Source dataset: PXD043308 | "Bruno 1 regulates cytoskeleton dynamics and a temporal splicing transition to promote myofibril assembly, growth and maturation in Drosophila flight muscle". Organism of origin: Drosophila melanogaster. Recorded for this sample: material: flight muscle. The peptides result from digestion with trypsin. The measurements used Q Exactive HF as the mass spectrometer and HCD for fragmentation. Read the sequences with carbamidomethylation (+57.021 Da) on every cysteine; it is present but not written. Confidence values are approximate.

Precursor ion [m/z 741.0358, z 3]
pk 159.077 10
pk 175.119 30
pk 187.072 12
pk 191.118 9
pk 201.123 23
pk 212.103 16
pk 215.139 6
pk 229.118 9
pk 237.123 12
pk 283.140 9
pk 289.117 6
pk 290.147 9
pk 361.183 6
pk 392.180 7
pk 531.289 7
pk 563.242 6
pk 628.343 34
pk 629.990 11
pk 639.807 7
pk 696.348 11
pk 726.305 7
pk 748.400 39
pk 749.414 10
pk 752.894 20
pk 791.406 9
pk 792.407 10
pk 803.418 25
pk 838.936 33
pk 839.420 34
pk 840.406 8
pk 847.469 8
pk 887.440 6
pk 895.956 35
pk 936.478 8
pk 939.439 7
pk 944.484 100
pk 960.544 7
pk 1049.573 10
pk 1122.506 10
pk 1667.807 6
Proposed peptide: DAFPNATIIRPADIYGSEDR (0.99)
Theoretical neutral mass: 2220.0811 Da; Share of listed intensity explained: 64%; Order not fixed by the main ion series: D1-A2, P11-I14, G16-E18
Peaks accounted for:
y17 2+ 944.48
b14 2+ 748.40
y16 2+ 895.96
y15 2+ 838.94
y1 175.12
y14 2+ 803.42
y13 2+ 752.89
int(PN) 212.10
b2 187.07
y12 2+ 696.35
y17 3+ 629.99
a2 159.08
y10 1122.51
y2 290.15
int(PNA) 283.14
y11 2+ 639.81
y6 726.31
y5 563.24
y16-NH3 2+ 887.44
int(TI) 215.14
Likely co-fragmented peptide: DLYANSVLSGGTTM(ox)YPGIADR (3+), giving b2 229.12, y3 361.18, b3 392.18, y5 531.29, y6 628.34, y7 791.41